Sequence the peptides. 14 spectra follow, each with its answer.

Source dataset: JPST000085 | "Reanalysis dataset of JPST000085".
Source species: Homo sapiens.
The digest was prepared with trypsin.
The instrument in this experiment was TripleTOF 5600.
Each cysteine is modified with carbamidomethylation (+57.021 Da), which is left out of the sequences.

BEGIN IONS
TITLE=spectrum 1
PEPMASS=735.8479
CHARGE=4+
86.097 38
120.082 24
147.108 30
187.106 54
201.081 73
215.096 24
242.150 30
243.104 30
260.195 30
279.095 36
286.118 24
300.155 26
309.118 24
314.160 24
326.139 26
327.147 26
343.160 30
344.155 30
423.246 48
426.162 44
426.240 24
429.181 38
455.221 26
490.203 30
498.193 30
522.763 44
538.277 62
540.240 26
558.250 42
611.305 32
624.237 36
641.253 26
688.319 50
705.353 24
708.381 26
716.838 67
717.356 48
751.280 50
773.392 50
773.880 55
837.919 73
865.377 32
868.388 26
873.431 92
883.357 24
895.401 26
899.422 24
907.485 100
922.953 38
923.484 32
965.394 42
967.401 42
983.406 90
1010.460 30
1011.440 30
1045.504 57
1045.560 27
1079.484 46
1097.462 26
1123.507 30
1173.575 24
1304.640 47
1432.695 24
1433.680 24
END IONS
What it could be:
  DVQNTFYDIVAELGAMEHAQAVDYIK: confident, 99%
PTMs: none
What each peak is:
86.097 imm L/I
120.082 imm F
187.106 a2+
242.150 internal LGA
260.195 y2+
279.095 internal YD
300.155 internal VAE
326.139 b3-NH3+
343.160 b3+
344.155 internal QNT
426.162 internal FYD
538.277 y4+
540.240 b5-H2O+
558.250 b5+
708.381 y6+
716.838 y13++
773.392 y14++
837.919 y15++
868.388 b7+
873.431 y16++
907.485 y8+
922.953 y17++
965.394 b8-H2O+
983.406 b8+
1079.484 b9-NH3+
1173.575 y10+
1304.640 y11+
1432.695 y13+

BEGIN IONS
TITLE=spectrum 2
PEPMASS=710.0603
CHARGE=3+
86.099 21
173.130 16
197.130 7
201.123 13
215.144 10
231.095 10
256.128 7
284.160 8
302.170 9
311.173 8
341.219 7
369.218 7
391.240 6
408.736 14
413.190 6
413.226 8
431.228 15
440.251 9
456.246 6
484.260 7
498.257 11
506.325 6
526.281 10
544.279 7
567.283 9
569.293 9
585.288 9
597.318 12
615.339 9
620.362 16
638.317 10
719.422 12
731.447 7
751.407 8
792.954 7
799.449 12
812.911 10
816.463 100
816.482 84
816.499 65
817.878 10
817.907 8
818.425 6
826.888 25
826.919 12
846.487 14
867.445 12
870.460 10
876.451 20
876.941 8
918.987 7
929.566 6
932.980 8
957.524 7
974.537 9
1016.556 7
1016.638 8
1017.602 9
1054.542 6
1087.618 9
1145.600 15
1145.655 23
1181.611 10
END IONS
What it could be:
  SITEIAPTGIESLPVNFALR: fairly confident, 90%
PTMs: none
What each peak is:
86.099 imm L/I
173.130 a2+
201.123 b2+
256.128 internal PTG
284.160 b3-H2O+
302.170 b3+
311.173 internal PVN
369.218 internal PTGI
408.736 y7++
498.257 internal PTGIE
526.281 b5-H2O+
585.288 internal PTGIES
597.318 b6-H2O+
615.339 b6+
620.362 y5+
719.422 y6+
792.954 y15++
799.449 y7-NH3+
816.482 y7+
870.460 b9+
929.566 y8+
1145.655 y10+
1181.611 b12-H2O+

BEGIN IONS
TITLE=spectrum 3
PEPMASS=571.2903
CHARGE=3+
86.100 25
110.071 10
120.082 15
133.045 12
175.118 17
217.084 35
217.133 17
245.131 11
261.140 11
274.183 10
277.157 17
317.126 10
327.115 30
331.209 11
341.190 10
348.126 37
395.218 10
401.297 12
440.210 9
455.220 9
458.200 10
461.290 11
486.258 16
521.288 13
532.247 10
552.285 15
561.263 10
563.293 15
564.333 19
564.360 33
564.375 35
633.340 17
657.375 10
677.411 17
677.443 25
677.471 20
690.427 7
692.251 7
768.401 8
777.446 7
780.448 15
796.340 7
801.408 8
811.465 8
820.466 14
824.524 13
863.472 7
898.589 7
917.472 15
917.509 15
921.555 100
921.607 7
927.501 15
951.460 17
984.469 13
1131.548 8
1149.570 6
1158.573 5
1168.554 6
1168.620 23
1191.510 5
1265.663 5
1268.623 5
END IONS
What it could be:
  SEMVPSCPFIYIIR: confident, 99%
PTMs: only the fixed ones
What each peak is:
120.082 imm F
133.045 imm C(cam)
175.118 y1+
217.084 b2+
348.126 b3+
461.290 y7++
564.360 y4+
633.340 y10++
677.443 y5+
921.555 y7+
1168.620 y9+
1265.663 y10+

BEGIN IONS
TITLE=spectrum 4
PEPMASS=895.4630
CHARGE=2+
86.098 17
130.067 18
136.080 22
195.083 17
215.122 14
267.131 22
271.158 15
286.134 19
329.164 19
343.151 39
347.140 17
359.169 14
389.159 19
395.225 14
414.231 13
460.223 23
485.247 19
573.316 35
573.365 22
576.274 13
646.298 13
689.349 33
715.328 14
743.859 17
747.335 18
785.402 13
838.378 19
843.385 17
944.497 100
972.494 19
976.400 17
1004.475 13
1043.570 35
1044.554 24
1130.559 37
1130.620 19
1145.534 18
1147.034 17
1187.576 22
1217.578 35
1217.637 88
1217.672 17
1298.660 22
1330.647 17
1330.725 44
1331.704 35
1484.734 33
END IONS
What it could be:
  LSCVISSVGANEIWVR: fairly confident, 90%
PTMs: only the fixed ones
What each peak is:
86.098 imm L/I
347.140 internal SCV
460.223 b4+
573.316 b5+
944.497 y8+
1043.570 y9+
1217.578 b12+
1217.637 y11+
1330.647 b13+
1330.725 y12+

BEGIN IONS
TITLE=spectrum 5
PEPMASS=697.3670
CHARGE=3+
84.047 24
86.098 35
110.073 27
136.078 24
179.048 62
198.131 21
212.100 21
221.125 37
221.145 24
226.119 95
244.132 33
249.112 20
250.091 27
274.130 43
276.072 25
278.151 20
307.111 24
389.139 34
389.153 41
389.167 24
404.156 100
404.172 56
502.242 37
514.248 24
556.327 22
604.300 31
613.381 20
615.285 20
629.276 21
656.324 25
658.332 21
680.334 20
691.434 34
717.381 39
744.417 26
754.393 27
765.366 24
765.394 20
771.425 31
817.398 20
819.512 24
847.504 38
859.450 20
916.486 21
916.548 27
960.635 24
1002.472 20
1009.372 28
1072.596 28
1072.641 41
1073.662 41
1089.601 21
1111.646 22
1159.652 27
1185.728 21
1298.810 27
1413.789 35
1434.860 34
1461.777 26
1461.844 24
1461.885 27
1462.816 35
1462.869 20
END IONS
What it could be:
  LCDLLGVPRPQLVPQPGAC: fairly confident, 90%
PTMs: only the fixed ones
What each peak is:
86.098 imm L/I
179.048 y1+
250.091 y2+
274.130 b2+
307.111 y3+
389.153 b3+
404.156 y4+
502.242 b4+
629.276 y6+
771.425 b14-NH3++
1461.844 b13+

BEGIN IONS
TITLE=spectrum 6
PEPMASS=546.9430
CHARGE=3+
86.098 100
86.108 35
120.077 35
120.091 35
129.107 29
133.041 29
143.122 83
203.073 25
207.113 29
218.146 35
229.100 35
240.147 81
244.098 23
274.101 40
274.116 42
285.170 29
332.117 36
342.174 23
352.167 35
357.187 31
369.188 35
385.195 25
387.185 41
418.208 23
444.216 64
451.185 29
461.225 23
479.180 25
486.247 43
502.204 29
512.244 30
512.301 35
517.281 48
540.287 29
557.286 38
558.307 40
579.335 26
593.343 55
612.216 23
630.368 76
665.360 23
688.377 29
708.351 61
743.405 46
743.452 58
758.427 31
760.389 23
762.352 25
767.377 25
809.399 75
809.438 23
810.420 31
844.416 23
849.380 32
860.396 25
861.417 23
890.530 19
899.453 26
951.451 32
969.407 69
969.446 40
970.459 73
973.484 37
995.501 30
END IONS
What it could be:
  GLSDALICTDDFIAK: fairly confident, 90%
PTMs: only the fixed ones
What each peak is:
86.098 imm L/I
120.077 imm F
133.041 imm C(cam)
218.146 y2+
444.216 b5+
461.225 y12+++
557.286 b6+
708.351 y6+
809.399 y7+
969.446 y8+

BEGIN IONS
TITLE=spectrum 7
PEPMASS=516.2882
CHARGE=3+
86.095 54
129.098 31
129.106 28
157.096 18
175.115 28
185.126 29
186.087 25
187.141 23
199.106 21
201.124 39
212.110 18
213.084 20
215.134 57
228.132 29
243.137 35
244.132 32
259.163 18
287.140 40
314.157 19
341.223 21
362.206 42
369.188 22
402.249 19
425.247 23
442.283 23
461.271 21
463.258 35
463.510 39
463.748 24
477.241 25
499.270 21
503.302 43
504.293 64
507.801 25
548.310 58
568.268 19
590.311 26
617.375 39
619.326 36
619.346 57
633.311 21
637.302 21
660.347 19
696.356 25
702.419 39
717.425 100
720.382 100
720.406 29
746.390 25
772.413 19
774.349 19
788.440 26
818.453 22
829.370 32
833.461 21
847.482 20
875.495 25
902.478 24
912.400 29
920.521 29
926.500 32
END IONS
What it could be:
  GVAIGQTSLTASVTNK: confident, 99%
PTMs: none
What each peak is:
86.095 imm L/I
157.096 b2+
228.132 b3+
244.132 y2-NH3+
341.223 b4+
362.206 y3+
461.271 y4+
548.310 y5+
619.346 y6+
696.356 b8-H2O+
720.382 y7+
833.461 y8+
902.478 y9-H2O+
920.521 y9+

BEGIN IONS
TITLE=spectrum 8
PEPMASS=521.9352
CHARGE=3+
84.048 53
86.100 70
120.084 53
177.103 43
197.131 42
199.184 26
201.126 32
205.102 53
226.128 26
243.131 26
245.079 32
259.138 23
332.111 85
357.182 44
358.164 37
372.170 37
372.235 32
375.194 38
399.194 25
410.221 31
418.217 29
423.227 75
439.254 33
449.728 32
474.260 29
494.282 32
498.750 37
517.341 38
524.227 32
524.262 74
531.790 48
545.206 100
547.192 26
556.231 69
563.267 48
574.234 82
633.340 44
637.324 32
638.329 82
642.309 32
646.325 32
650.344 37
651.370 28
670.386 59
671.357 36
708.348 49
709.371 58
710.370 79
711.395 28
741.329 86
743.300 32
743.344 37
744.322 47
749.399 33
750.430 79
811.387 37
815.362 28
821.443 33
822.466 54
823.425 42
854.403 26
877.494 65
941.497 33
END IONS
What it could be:
  ELSDEIQVQVFEK: fairly confident, 95%
PTMs: none
What each peak is:
120.084 imm F
243.131 b2+
423.227 y3+
556.231 b5-H2O+
574.234 b5+
650.344 y5+
709.371 y12-NH3++
815.362 b7+
877.494 y7+

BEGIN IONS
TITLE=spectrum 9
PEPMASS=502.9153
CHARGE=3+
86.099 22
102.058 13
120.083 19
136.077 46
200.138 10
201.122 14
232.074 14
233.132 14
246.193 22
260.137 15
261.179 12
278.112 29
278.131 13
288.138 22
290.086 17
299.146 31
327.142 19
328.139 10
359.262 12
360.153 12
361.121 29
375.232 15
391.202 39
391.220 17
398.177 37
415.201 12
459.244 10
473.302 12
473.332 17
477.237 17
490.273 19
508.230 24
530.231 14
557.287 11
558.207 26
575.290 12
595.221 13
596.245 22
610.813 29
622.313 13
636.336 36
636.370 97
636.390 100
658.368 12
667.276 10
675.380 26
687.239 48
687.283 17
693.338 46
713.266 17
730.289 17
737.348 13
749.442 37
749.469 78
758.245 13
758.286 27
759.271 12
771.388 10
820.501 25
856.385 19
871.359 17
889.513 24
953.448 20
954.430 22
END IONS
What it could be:
  YYACEALYNIVK: confident, 99%
PTMs: only the fixed ones
What each peak is:
86.099 imm L/I
136.077 imm Y
359.262 y3+
375.232 y6++
398.177 b3+
473.302 y4+
477.237 internal EALY
558.207 b4+
636.370 y5+
687.239 b5+
730.289 a6+
749.469 y6+
758.286 b6+
820.501 y7+
871.359 b7+

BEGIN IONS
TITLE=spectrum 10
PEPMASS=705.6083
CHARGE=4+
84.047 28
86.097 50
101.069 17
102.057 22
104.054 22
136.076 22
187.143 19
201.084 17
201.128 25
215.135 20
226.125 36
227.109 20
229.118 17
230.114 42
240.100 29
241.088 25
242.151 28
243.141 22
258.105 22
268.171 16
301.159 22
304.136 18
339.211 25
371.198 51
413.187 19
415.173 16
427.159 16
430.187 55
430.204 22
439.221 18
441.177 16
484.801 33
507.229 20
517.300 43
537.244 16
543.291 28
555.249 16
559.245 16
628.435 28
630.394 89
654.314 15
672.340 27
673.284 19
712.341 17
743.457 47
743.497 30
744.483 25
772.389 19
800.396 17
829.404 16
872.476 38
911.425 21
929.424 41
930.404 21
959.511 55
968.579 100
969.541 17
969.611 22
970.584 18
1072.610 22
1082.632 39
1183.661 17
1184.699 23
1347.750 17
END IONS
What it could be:
  TQAEIEQEMATLQYTNPQLLEQLK: fairly confident, 90%
PTMs: none
What each peak is:
86.097 imm L/I
104.054 imm M
136.076 imm Y
230.114 b2+
304.136 internal MAT
430.187 b4+
484.801 y8++
517.300 y4+
630.394 y5+
654.314 b6-H2O+
743.457 y6+
911.425 b8-H2O+
929.424 b8+
968.579 y8+
1082.632 y9+
1183.661 y10+

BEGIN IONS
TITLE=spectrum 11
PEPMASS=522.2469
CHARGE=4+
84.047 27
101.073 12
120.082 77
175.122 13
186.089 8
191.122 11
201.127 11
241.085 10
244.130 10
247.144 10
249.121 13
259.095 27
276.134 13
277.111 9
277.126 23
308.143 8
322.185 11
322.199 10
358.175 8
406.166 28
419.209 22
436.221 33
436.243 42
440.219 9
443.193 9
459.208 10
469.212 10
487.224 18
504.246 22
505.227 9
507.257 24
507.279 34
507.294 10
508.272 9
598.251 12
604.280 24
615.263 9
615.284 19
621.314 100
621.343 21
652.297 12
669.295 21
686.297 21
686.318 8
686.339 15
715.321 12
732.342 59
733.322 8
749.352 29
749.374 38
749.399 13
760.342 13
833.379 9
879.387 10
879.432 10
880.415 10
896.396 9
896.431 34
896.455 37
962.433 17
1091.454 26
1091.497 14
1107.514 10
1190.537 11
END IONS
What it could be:
  DKNEQAFEEVFQNANFR: confident, 99%
PTMs: none
What each peak is:
120.082 imm F
175.122 y1+
186.089 internal NA
241.085 internal EE-H2O
244.130 b2+
247.144 internal VF
259.095 internal EE
276.134 internal FQ
308.143 b5++
322.185 y2+
358.175 b3+
406.166 internal FEE
419.209 y3-NH3+
443.193 internal NEQA
469.212 b4-H2O+
487.224 b4+
504.246 internal EVFQ
507.257 y4+
598.251 b5-NH3+
604.280 y5-NH3+
615.263 b5+
621.314 y5+
669.295 b11++
686.318 b6+
732.342 y6-NH3+
733.322 b12++
749.374 y6+
833.379 b7+
896.431 y7+
962.433 b8+
1091.454 b9+
1107.514 y9-NH3+
1190.537 b10+

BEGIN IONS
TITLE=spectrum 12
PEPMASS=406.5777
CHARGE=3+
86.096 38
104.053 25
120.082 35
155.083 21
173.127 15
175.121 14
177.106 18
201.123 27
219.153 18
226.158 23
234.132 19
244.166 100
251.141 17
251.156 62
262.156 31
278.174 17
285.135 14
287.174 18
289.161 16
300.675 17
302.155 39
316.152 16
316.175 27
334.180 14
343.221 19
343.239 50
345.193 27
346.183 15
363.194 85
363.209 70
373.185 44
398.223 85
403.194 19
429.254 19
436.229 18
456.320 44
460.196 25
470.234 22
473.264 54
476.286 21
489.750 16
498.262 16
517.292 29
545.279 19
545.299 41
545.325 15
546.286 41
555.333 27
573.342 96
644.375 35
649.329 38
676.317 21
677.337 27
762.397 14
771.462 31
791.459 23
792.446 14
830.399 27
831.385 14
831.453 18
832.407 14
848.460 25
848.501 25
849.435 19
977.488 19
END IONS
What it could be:
  FVSISDLLVPK: confident, 99%
PTMs: none
What each peak is:
86.096 imm L/I
120.082 imm F
219.153 a2+
226.158 y2-H2O+
244.166 y2+
316.152 internal ISD
334.180 b3+
343.239 y3+
429.254 b4-H2O+
456.320 y4+
649.329 b6+
762.397 b7+
771.462 y7+

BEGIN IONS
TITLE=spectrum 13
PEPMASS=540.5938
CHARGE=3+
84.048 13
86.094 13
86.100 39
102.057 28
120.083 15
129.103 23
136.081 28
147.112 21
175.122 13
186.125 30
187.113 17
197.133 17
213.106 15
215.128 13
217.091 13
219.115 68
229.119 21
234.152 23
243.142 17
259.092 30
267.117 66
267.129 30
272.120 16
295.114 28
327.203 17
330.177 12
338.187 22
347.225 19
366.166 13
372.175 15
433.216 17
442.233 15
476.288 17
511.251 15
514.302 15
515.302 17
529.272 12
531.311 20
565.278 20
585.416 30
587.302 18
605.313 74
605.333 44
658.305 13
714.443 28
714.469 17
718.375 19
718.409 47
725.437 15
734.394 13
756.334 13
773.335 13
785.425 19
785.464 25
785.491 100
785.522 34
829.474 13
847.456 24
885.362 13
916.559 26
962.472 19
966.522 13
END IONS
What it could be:
  NVLDSEDEIEELSK: confident, 99%
PTMs: none
What each peak is:
86.094 imm L/I
129.103 y1-H2O+
147.112 y1+
186.125 a2+
327.203 b3+
347.225 y3+
372.175 internal EIE
442.233 b4+
511.251 b5-H2O+
587.302 y5-H2O+
605.313 y5+
658.305 b6+
718.409 y6+
773.335 b7+
847.456 y7+
885.362 b8-NH3+
962.472 y8+

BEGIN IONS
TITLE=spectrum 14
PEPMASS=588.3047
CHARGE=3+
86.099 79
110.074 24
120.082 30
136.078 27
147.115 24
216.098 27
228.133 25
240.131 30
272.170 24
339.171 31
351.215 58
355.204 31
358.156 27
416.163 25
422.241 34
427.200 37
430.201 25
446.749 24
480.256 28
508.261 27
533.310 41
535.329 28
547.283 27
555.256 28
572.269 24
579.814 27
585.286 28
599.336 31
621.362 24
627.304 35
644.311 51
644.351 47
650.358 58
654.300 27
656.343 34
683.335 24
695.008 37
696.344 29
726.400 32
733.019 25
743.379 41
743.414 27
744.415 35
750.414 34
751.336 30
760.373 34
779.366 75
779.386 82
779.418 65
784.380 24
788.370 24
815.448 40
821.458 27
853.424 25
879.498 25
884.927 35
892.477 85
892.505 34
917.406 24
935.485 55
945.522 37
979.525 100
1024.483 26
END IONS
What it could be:
  TPKEEAQSLEDLAGFK: confident, 99%
PTMs: none
What each peak is:
86.099 imm L/I
120.082 imm F
147.115 y1+
422.241 y4+
427.200 b8-H2O++
446.749 y8++
535.329 y5+
585.286 b5+
650.358 y6+
779.386 y7+
784.380 b7+
853.424 b8-H2O+
892.477 y8+
979.525 y9+